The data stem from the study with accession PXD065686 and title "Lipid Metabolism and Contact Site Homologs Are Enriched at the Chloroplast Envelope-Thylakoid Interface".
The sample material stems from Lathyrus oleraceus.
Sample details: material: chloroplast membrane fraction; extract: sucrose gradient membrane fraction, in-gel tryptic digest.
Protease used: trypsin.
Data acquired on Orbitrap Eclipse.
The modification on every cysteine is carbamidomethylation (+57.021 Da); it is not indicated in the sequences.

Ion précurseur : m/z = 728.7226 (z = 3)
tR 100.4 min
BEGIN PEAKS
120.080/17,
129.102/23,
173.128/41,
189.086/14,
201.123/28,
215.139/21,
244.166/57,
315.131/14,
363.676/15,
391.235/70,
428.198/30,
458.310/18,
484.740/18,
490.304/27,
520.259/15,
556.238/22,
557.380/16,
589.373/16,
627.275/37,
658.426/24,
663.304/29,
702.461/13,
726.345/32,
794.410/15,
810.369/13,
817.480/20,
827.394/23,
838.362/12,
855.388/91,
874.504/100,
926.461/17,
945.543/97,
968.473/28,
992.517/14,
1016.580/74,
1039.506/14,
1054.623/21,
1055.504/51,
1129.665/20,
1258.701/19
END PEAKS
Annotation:
m/z 244.17: y2 +PK
m/z 391.24: y3 +F
m/z 490.30: y4 +V
m/z 589.37: y5 +V
m/z 702.46: y6 +L
m/z 817.48: y7 +D
m/z 874.50: y8 +G
m/z 945.54: y9 +A
m/z 1016.58: y10 +A
m/z 1129.67: y11 +I
m/z 1258.70: y12 +E
m/z 992.52: y20^2
m/z 201.12: b2 +VT
m/z 827.39: b9
m/z 926.46: b10 +V
m/z 1055.50: b11 +E
m/z 129.10: y1-H2O
m/z 810.37: b9-NH3
m/z 173.13: a2
m/z 315.13: internal ANE
m/z 556.24: internal PSGANE
m/z 120.08: imm F
Best candidate: VTPSGANEAVEIAAGDLVVFPK (confidence 0.99)
PTMs: none
Precursor error: -0.7 ppm
Backbone bonds with an ion: 13 of 21
Species: Pisum sativum
Order not fixed by the main ion series: V1-T2, P3-A9, P21-K22